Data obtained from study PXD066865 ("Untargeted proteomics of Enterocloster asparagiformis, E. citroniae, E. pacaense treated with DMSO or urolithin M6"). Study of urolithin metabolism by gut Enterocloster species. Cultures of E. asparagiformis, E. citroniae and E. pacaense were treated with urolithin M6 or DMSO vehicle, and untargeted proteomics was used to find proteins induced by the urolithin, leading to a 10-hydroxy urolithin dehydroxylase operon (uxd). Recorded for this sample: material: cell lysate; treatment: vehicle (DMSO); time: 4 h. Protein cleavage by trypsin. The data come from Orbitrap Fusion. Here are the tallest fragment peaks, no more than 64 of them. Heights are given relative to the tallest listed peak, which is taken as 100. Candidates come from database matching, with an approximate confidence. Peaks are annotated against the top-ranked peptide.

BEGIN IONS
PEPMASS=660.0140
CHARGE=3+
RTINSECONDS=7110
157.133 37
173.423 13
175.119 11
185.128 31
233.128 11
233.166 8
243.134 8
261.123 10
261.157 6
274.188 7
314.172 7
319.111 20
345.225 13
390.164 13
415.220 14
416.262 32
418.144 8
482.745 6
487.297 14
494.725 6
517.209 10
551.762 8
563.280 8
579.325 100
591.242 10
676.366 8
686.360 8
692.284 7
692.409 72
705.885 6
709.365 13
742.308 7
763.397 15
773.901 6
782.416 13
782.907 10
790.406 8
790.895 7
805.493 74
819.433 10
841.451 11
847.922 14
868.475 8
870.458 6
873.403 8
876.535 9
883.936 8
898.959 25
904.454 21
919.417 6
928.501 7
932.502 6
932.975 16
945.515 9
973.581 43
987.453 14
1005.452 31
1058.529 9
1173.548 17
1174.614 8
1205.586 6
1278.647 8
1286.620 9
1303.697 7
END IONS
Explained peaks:
175.119,y1+ +R
274.188,y2+ +V
345.225,y3+ +A
416.262,y4+ +A
579.325,y5+ +Y
692.409,y6+ +L
805.493,y7+ +L
876.535,y8+ +A
973.581,y9+ +P
487.297,y9++
1303.697,y12+ +ESN
782.416,y14++ +PY
185.128,b2+ +AL
314.172,b3+ +E
415.220,b4+ +T
1005.452,b9+
1173.548,b11+ +PA
1286.620,b12+ +L
773.901,y14-NH3++
873.403,b8-H2O+
987.453,b9-H2O+
157.133,a2+
233.128,int. PY-CO
243.134,int. LE
261.123,int. PY
390.164,int. PYE
591.242,int. PYESN
Best candidate: ALETPYESNPALLYAAVR
Estimated confidence: very strong
Molecular formula: C90H140N22O28 | Monoisotopic mass: 1977.0207 Da | Mass error: -0.3 ppm | Explained intensity: 63% | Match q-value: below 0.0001 | Order not shown by the fragments: A1-L2, P5-Y6, E7-N9